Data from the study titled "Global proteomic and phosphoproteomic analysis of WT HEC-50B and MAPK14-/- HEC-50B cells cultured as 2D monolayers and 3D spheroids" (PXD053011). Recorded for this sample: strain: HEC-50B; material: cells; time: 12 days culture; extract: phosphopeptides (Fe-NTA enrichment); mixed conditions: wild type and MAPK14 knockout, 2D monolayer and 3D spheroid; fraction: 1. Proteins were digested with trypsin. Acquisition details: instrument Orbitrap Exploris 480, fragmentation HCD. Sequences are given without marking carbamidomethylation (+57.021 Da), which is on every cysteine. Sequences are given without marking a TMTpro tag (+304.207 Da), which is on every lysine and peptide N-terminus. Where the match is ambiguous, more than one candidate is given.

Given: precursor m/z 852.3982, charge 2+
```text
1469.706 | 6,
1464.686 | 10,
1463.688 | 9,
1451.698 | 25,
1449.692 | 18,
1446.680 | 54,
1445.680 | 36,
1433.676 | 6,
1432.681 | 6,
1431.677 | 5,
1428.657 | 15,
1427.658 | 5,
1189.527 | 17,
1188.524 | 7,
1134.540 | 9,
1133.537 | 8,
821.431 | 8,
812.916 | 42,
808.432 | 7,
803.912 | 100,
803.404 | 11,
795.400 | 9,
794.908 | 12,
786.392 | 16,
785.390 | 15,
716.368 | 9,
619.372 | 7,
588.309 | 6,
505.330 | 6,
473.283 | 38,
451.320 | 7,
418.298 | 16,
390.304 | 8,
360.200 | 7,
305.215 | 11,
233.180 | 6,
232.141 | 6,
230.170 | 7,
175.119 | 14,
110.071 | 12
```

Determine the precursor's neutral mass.
Neutral mass = 2 × (m/z − 1.00728) = 1702.782 Da.

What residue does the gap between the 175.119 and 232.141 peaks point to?
gap=57.022; residue=glycine (G); residue mass=57.021

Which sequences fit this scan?
1. LSNSDS(+79.97)QDIQGR (probable, 95%)

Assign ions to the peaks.
y1+	175.119
y2+	232.141
y3+	360.200
y4+	473.283
y5+	588.309
y6+	716.368
b1+	418.298
b2+	505.330
b3+	619.372
b5+	821.431
y7-H3PO4+	785.390
y11-H3PO4+	1188.524
b8-H3PO4+	1133.537
a1+	390.304
precursor-H3PO4++	803.404
tag ion	305.215
b8-H3PO4+ isotope	1134.540

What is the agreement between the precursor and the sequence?
Calculated m/z: 852.3997; error: -1.7 ppm.

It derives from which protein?
TRAF-type zinc finger domain-containing protein 1 (TRAFD1, O14545), residues 486 to 497.

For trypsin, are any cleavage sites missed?
Count: 0.

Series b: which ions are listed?
b1, b2, b3 and b5.